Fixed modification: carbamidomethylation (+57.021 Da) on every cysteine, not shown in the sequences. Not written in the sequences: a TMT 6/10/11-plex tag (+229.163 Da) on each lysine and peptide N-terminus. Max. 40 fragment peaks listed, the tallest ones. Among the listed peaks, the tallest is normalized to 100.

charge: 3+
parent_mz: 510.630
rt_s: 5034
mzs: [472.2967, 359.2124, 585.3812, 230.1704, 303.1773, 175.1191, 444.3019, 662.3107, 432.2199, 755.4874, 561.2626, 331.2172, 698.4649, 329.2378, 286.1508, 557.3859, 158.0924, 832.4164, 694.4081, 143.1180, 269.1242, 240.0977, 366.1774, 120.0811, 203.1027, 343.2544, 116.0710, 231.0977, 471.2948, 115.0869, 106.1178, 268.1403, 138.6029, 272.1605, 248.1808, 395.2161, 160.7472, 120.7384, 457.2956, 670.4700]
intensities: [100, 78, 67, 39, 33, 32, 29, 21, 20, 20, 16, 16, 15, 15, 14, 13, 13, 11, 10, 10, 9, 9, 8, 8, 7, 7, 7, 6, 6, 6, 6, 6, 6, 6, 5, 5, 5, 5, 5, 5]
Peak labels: y1 175.1191 | y2 303.1773 | y3 432.2199 | y4 561.2626 | y5 662.3107 | y7 832.4164 | b1 359.2124 | b2 472.2967 | b3 585.3812 | b4 698.4649 | b5 755.4874 | y1-NH3 158.0924 | y2-NH3 286.1508 | a1 331.2172 | a2 444.3019 | a3 557.3859 | a4 670.4700 | internal-TE-CO 203.1027 | internal-TE 231.0977 | internal-GLT 272.1605 | intact tag 230.1704
Peptide: ELLLGLTEEQR [firm, 99%]
Molecular formula: C64[13C]4H117N16[15N]O22
Monoisotopic mass: 1528.8664 Da
Matched intensity: 80%
Cleavages seen: 10 of 10
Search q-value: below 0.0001
Protein: LD30467p (M1BP, Q9VHM3)
Neutral mass: 1528.868 Da
Order not shown by the fragments: none

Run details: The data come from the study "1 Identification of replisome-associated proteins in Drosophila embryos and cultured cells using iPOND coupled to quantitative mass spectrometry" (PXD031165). The sample is from Drosophila melanogaster. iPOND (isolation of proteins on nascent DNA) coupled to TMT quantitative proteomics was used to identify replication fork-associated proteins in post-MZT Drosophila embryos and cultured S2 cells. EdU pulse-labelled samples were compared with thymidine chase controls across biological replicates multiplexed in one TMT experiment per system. The protease used was trypsin. Fragmentation used: HCD.